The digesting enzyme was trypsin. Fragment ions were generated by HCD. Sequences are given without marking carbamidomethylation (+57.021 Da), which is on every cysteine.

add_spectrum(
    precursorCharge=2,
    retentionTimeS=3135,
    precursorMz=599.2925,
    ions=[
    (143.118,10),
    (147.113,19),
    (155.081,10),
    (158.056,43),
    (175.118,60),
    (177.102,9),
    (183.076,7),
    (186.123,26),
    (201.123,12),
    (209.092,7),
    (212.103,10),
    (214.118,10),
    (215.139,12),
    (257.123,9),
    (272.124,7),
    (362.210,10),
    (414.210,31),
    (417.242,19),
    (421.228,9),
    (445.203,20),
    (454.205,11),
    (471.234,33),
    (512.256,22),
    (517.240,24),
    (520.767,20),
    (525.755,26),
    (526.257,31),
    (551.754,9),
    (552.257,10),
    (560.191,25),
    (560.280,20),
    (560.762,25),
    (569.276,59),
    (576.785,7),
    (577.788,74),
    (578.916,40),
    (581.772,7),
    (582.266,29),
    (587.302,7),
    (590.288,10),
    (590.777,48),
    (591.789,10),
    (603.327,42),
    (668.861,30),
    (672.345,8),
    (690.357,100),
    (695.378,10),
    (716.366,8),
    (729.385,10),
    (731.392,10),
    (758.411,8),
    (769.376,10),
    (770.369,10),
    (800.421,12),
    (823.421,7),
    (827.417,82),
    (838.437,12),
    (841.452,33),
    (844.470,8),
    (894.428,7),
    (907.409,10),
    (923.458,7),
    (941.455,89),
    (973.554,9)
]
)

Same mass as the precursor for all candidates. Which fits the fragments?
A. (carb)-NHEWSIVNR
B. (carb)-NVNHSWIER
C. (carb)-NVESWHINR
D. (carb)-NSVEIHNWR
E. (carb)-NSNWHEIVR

Answer: B
Count of matched b and y ions: 3 for A, 12 for B, 6 for C, 3 for D and 3 for E.

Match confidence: firm, 99%
Explained peaks:
  158.056 b1+
  175.118 y1+
  186.123 internal VN-CO
  214.118 internal VN
  257.123 b2+
  414.210 y6++
  417.242 y3+
  471.234 y7++
  512.256 y8-NH3++
  520.767 y8++
  590.288 p-H2O++
  590.777 p-NH3++
  603.327 y4+
  672.345 y5-H2O+
  690.357 y5+
  827.417 y6+
  894.428 b7+
  923.458 y7-H2O+
  941.455 y7+